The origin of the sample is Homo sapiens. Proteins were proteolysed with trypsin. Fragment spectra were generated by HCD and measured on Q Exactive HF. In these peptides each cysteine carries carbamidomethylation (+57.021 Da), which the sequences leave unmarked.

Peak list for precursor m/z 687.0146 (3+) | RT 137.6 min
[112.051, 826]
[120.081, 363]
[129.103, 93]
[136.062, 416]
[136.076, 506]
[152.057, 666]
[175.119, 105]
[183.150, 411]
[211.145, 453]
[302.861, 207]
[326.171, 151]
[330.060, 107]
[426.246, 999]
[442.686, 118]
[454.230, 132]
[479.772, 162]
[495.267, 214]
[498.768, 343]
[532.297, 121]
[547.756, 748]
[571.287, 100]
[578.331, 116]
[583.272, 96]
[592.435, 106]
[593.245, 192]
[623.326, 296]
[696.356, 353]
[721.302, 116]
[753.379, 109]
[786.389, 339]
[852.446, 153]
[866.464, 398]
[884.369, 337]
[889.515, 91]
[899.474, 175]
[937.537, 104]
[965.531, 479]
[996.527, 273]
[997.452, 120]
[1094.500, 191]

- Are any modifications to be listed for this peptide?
  Yes; phosphorylation on S14.

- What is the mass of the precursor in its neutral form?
  M = (m/z − 1.00728) × 3 = 2058.022 Da.

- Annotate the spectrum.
  175.119: y1+ +R, 426.246: y4+ +PPG, 593.245: y5+ +S(ph), 721.302: y6+ +Q, 884.369: y7+ +Y, 442.686: y7++, 997.452: y8+ +L, 1094.500: y9+ +P, 547.756: y9++, 211.145: b2+ +LP, 326.171: b3+ +D, 696.356: b6+ +LQE, 866.464: b8+ +IG, 965.531: b9+ +V, 495.267: y5-H3PO4+, 623.326: y6-H3PO4+, 786.389: y7-H3PO4+, 899.474: y8-H3PO4+, 996.527: y9-H3PO4+, 498.768: y9-H3PO4++, 183.150: a2+, 937.537: a9+, 454.230: int. PDLQ, 583.272: int. PDLQE, 136.076: immonium Y

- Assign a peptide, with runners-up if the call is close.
  1) LPDLQEIGVPLYQS(ph)PPGR [99%]

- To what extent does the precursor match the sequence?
  Using the theoretical m/z of 687.0135, one obtains an error of +1.6 ppm.

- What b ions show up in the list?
  b2, b3, b6, b8 and b9.

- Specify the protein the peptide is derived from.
  Protocadherin-8 (PCDH8, O95206), residues 1041 to 1058.